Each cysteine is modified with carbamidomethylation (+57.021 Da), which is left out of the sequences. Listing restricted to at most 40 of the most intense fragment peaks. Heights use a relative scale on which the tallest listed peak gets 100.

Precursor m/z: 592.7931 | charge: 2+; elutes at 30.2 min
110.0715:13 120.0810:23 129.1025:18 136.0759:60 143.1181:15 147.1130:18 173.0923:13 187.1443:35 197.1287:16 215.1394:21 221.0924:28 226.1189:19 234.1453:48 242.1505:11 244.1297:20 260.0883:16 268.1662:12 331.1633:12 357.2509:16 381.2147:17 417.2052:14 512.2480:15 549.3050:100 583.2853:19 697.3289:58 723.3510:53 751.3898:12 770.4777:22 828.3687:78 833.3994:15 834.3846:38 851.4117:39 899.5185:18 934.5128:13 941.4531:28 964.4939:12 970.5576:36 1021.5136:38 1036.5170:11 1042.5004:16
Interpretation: AATLMNAYSSR (almost certain)
Molecular formula: C49H81N15O17S
Monoisotopic mass: 1183.5656 Da
Precursor mass error: +5.1 ppm
Share of listed intensity explained: 29%
Bond coverage: 6 of 10
From protein: Kinesin-like protein KIF11 (KIF11, P52732)
Residues: 224-234
Ions assigned: [(136.0759, "Imm-Y"), (226.1189, "b3-H2O"), (244.1297, "b3"), (512.2480, "y4"), (583.2853, "y5"), (697.3289, "y6"), (828.3687, "y7"), (941.4531, "y8"), (1042.5004, "y9")]

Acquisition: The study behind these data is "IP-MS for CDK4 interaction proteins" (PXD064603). Taxon: Homo sapiens. The sample: strain: HEK-293T; material: cells; genotype: Flag-CDK4 overexpression; treatment: anti-Flag immunoprecipitation; time: 48 h after transfection; extract: Flag M2-agarose pull-down, SDS-PAGE. Cleavage enzyme: trypsin. Instrument: Orbitrap Fusion Lumos, HCD.